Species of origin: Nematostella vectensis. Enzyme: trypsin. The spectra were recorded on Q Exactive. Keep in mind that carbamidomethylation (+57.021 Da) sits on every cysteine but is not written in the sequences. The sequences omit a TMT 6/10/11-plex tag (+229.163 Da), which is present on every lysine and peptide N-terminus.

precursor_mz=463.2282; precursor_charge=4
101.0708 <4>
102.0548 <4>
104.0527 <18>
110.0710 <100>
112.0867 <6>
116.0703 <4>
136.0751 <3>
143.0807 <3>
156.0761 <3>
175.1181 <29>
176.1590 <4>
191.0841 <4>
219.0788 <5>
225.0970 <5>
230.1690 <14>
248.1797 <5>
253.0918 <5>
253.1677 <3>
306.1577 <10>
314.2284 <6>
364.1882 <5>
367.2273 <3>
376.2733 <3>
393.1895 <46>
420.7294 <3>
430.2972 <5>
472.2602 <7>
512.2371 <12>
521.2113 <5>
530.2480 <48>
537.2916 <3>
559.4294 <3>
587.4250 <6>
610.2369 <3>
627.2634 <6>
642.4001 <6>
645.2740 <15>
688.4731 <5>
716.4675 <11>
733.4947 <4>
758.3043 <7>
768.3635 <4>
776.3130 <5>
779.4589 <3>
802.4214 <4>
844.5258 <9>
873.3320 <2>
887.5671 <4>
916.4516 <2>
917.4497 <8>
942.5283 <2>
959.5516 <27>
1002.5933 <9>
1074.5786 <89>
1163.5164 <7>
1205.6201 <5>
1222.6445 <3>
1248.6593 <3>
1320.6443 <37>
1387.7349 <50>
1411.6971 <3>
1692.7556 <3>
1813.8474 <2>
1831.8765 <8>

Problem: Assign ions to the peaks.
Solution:
ion	m/z
y1	175.1181
y2	306.1577
y3	393.1895
y4	530.2480
y5	645.2740
y6	776.3130
b1	587.4250
b2	716.4675
b3	844.5258
b4	959.5516
b5	1074.5786
b6	1205.6201
b7	1320.6443
y4-H2O	512.2371
y5-H2O	627.2634
y6-H2O	758.3043
y7-H2O	873.3320
b4-NH3	942.5283
a1	559.4294
a2	688.4731
SM-CO internal	191.0841
SM internal	219.0788
HS internal	225.0970
DH internal	253.0918
immonium Q	101.0708
immonium E	102.0548
immonium M	104.0527
immonium H	110.0710
immonium R-NH3	112.0867
whole tag	230.1690

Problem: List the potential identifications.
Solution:
- KEQDDMDHSMR	confident

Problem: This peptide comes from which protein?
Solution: Uncharacterized protein (NEMVEDRAFT_v1g241700, A7RZ48), residues 120 to 130.

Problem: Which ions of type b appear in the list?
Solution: b1, b2, b3, b4, b5, b6 and b7.

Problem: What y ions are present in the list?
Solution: y1, y2, y3, y4, y5 and y6.

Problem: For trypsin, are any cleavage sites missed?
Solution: The number of missed sites is 1: after K1.